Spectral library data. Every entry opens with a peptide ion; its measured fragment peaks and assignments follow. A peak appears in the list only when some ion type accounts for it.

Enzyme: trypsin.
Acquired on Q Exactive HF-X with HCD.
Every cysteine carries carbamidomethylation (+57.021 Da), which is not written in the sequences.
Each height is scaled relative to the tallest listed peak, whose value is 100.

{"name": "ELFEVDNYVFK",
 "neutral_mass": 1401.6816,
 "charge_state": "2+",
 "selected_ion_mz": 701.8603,
 "ions": [[215.142, 100, "a2"], [120.083, 96, "imm. F"], [243.137, 76, "b2"], [277.122, 44, "FE internal"], [884.463, 42, "y7"], [785.394, 40, "y6"], [1013.507, 30, "y8"], [294.185, 26, "y2"], [1160.580, 25, "y9"], [147.115, 23, "y1"], [249.127, 17, "FE-CO internal"], [372.196, 17, "b3-H2O"], [129.104, 15, "y1-H2O"], [225.126, 13, "b2-H2O"], [670.367, 13, "y5"], [492.215, 12, "VDNY internal"], [393.256, 11, "y3"], [393.146, 10, "DNY internal"], [130.088, 10, "y1-NH3"], [102.057, 9, "a1"], [995.502, 6, "y8-H2O"], [556.322, 6, "y4"]]}
Est. probability: 99%

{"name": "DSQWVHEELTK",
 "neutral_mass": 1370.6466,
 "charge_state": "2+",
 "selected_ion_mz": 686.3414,
 "ions": [[756.399, 100, "y6"], [101.073, 82, "imm. Q"], [248.164, 70, "y2"], [147.115, 63, "y1"], [855.468, 58, "y7"], [331.129, 57, "b3"], [1041.550, 53, "y8"], [129.104, 44, "y1-H2O"], [313.119, 43, "b3-H2O"], [203.069, 37, "b2"], [517.212, 37, "b4"], [677.834, 35, "precursor-H2O^2+ isotope"], [576.799, 31, "y9-NH3^2+"], [130.088, 30, "y1-NH3"], [628.826, 25, "y10^2+"], [1125.520, 24, "b9 isotope"], [677.335, 24, "precursor-H2O^2+"], [175.074, 23, "a2"], [1011.440, 23, "b8"], [490.295, 18, "y4"], [1124.515, 17, "b9"], [576.304, 17, "y9-H2O^2+"], [185.059, 15, "b2-H2O"], [361.250, 15, "y3"], [230.153, 15, "y2-H2O"], [616.280, 14, "b5"], [521.282, 13, "y8^2+"], [159.094, 12, "imm. W"], [882.391, 12, "b7"], [509.241, 12, "HEEL internal"], [753.338, 10, "b6"], [489.213, 10, "a4"], [585.313, 9, "y9^2+"]]}
Est. probability: 99%

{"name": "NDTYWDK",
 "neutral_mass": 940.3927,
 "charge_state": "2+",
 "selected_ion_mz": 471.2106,
 "ions": [[129.104, 100, "y1-H2O"], [147.115, 61, "y1"], [136.078, 54, "imm. Y"], [130.088, 40, "y1-NH3"], [202.085, 26, "a2"], [448.225, 23, "y3"], [262.143, 22, "y2"], [244.133, 17, "y2-H2O"], [159.094, 16, "imm. W"], [611.291, 15, "y4"], [712.340, 10, "y5"], [230.080, 8, "b2"]]}
Est. probability: 99%